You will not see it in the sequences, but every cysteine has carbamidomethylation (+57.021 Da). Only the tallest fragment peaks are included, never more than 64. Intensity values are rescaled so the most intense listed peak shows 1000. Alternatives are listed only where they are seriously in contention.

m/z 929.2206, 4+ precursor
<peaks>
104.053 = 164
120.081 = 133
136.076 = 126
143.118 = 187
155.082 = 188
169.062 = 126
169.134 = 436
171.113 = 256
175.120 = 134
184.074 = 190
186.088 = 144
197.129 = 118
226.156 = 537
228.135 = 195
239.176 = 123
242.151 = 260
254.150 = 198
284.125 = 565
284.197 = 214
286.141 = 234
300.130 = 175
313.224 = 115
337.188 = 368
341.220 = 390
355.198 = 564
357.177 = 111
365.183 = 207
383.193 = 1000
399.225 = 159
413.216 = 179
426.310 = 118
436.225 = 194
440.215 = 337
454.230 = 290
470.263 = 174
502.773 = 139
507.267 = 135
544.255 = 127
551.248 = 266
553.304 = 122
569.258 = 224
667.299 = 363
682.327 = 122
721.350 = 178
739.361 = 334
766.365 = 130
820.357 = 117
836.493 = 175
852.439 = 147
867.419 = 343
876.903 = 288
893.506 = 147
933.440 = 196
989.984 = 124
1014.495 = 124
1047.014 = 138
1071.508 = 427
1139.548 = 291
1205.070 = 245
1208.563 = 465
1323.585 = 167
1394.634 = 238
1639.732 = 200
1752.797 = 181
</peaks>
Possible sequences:
- [Acetyl]-SGPVADIGLIGLAVMGQNLILNMADHGFTVCAFNR - high
Mods: acetylation on the N-terminus
Elemental formula: C163H261N45O48S3
Precursor error: +0.1 ppm
Matched intensity: 81%
Source protein: 6-phosphogluconate dehydrogenase, decarboxylating (ppm-2, Q7SFZ4)
Protein positions: 2-36
Observed mass: 3712.853 Da
Residues the ladder does not order: S1-P3, I7-G8, I10-V14, G16-Q17, N22-M23, F33-N34
Peak assignments: {"immonium M": 104.05, "immonium F": 120.08, "internal VA-CO": 143.12, "internal GP": 155.08, "b2-H2O": 169.06, "internal PV-CO": 169.13, "internal VA": 171.11, "y1": 175.12, "internal GQ": 186.09, "internal PV": 197.13, "internal NL": 228.14, "internal GLA": 242.15, "internal GPV": 254.15, "b3": 284.13, "internal IGL": 284.20, "internal VAD": 286.14, "internal GQN": 300.13, "internal NLI": 341.22, "a4": 355.20, "internal ADIG": 357.18, "b4-H2O": 365.18, "b4": 383.19, "internal VADI": 399.23, "internal GQNL": 413.22, "y3": 436.23, "b5": 454.23, "y4": 507.27, "b6-H2O": 551.25, "b6": 569.26, "y5": 667.30, "b8-H2O": 721.35, "b8": 739.36, "y6": 766.37, "y14 2+": 820.36, "b9": 852.44, "y7": 867.42, "y15 2+": 876.90, "y16 2+": 933.44, "y17 2+": 989.98, "y8": 1014.50, "y18 2+": 1047.01, "y9": 1071.51, "y20 2+": 1139.55, "y21 2+": 1205.07, "y10": 1208.56, "y11": 1323.59, "y12": 1394.63, "y14": 1639.73, "y15": 1752.80}

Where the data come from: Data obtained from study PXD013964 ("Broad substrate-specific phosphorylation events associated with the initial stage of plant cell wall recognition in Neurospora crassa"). The sample derives from Neurospora crassa. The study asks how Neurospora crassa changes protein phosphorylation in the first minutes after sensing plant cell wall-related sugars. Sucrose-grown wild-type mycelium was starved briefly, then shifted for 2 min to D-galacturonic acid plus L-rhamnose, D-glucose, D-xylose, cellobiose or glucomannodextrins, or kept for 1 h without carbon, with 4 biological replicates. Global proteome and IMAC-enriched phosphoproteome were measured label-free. Experimental condition: strain: FGSC 2489; genotype: wild type; medium: Vogel's salts, pre-grown on 2% sucrose; treatment: D-xylose; dose: 2 mM; time: 2 minute. Enzyme used for proteolysis: trypsin. For these measurements the instrument was Q Exactive.